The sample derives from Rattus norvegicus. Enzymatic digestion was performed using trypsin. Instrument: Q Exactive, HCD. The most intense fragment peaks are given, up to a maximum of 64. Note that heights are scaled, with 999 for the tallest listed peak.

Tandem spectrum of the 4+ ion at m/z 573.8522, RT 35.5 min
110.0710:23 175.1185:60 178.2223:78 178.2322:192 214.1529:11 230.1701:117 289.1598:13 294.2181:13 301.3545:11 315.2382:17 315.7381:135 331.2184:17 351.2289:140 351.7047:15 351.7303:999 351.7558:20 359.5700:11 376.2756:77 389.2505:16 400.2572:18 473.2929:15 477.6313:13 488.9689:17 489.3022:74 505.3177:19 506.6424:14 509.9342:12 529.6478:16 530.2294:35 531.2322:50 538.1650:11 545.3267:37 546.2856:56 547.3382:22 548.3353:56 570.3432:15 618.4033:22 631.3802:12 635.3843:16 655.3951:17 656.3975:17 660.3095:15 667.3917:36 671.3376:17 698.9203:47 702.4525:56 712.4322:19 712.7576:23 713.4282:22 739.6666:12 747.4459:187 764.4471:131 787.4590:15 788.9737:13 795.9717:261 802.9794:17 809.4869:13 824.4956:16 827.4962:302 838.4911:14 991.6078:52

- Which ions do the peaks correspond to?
  y1 +R 175.1185
y3 +TI 389.2505
y5 +IE 631.3802
y7 +PV 827.4962
y10 2+ +PK[TMT6plex]D 698.9203
y11 2+ +P 747.4459
y12 2+ +P 795.9717
b1 2+ +[TMT6plex]-K[TMT6plex] 294.2181
b2 +D 702.4525
b2 2+ 351.7303
b3 2+ +P 400.2572
b7 3+ 489.3022
b11 3+ 635.3843
y6-H2O 712.4322
y7-H2O 809.4869
y12-NH3 2+ 787.4590
K[TMT6plex]D internal 473.2929
PK[TMT6plex]D internal 570.3432
PPK[TMT6plex]D internal 667.3917
PPPK[TMT6plex]D internal 764.4471
cleaved tag 230.1701

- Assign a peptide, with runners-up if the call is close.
  [TMT6plex]-K[TMT6plex]DPPPK[TMT6plex]DPVIETIR
Chance of being right: 0.99